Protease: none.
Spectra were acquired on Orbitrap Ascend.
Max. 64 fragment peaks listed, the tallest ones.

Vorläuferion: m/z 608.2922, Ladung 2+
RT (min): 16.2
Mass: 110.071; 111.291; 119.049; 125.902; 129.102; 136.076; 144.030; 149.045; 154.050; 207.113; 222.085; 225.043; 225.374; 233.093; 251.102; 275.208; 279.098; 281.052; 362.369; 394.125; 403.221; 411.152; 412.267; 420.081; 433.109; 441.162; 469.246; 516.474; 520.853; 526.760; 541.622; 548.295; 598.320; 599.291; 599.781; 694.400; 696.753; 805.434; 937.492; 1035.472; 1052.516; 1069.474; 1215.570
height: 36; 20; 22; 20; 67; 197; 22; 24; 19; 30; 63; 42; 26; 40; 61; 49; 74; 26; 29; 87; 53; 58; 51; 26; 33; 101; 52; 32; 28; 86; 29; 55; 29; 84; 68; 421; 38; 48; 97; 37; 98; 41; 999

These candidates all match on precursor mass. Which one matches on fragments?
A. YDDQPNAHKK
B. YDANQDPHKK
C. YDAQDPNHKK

Choice A (YDDQPNAHKK).

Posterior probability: 99%
Identified fragments: 275.208: y2 | 412.267: y3 | 694.400: y6 | 937.492: y8 | 469.246: y8^2+ | 1052.516: y9 | 526.760: y9^2+ | 279.098: b2 | 394.125: b3 | 1069.474: b9 | 129.102: y1-18 | 805.434: y7-17 | 403.221: y7-17^2+ | 251.102: a2 | 599.291: parent-18^2+ | 599.781: parent-17^2+ | 1215.570: parent | 548.295: int(PNAHK) | 110.071: imm(H) | 136.076: imm(Y)